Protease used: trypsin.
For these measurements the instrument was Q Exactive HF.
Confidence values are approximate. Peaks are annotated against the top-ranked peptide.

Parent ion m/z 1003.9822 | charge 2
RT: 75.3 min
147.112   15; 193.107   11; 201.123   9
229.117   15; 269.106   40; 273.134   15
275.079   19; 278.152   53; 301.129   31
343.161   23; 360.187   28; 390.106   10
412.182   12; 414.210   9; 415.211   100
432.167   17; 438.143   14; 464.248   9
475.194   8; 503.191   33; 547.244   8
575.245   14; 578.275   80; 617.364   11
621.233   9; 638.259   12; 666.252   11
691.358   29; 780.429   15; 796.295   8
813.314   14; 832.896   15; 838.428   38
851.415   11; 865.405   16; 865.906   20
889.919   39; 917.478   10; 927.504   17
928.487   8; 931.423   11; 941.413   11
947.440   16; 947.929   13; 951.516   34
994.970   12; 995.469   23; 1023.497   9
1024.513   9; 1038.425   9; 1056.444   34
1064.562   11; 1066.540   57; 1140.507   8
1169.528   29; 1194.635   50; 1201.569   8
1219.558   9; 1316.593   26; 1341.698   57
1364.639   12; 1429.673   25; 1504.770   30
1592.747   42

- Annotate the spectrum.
  147.11  y_1
278.15  y_2
415.21  y_3
578.28  y_4
691.36  y_5
838.43  y_6
951.52  y_7
1066.54  y_8
1194.64  y_9
1341.70  y_10
1504.77  y_11
832.90  y_12++
889.92  y_13++
947.44  y_14++
229.12  b_2
343.16  b_3
503.19  b_4
666.25  b_5
813.31  b_6
941.41  b_7
1056.44  b_8
1169.53  b_9
1316.59  b_10
1429.67  b_11
1592.75  b_12
865.41  b_13++
796.30  b_6-NH3
1038.43  b_8-H2O
201.12  a_2
475.19  a_4
638.26  a_5
994.97  prec-H2O++
995.47  prec-NH3++
269.11  HM internal
273.13  YH-CO internal
275.08  NC[Carbamidomethyl] internal
301.13  YH internal
390.11  DNC[Carbamidomethyl] internal
414.21  IYH internal
432.17  YHM internal
438.14  NC[Carbamidomethyl]Y internal
865.91  b_13++ isotope

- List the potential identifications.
  1. LDNC[Carbamidomethyl]YFKDIFIYHMK - confident

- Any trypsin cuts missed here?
  1, C-terminal to K7.

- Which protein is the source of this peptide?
  Uncharacterized protein (100118531, A0A7M6UVR8), residues 674 to 688 (shared; other genes: 1).